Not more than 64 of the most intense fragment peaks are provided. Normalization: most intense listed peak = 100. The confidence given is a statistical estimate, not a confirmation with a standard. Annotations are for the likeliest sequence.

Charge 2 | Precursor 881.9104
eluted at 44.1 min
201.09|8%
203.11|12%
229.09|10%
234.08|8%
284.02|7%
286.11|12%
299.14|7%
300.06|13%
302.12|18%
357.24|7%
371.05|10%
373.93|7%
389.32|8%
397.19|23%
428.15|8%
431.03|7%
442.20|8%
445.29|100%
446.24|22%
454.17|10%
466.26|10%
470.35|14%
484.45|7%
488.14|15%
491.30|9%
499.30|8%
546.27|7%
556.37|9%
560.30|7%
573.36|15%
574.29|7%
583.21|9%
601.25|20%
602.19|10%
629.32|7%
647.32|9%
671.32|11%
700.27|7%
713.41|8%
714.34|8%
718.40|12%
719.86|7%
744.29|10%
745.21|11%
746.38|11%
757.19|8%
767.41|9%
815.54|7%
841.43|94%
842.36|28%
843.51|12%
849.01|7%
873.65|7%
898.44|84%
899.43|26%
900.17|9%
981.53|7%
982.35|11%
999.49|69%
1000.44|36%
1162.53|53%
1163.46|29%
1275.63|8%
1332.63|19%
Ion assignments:
- y2, 234.08
- y4, 445.29
- y5, 560.30
- y6, 647.32
- y7, 744.29
- y8, 841.43
- y9, 898.44
- y10, 999.49
- y11, 1162.53
- y12, 1275.63
- y13, 1332.63
- b2, 203.11
- b3, 302.12
- b4, 431.03
- b5, 488.14
- b6, 601.25
- y4-NH3, 428.15
- y10-H2O, 981.53
- b3-H2O, 284.02
- b6-H2O, 583.21
- b7-H2O, 746.38
- y4 13C, 446.24
- b6 13C, 602.19
- y8 13C, 842.36
- y9 13C, 899.43
- y10 13C, 1000.44
- y11 13C, 1163.46
Shortlist:
- SDVEGLYTGPPSDPNSK | 99%
Modified residues: none
Order taken from the database: S1-D2, P14-N15, S16-K17

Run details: The sample was obtained from Arabidopsis thaliana. Recorded for this sample: genotype: DCS6 overexpression (YFP tag); treatment: immunoprecipitation bait DCS6 (YFP tag). Enzymatic digestion was performed using trypsin. Recorded with HCD fragmentation (instrument: Orbitrap Fusion). MS2 resolution: low (0.5 m/z tolerance).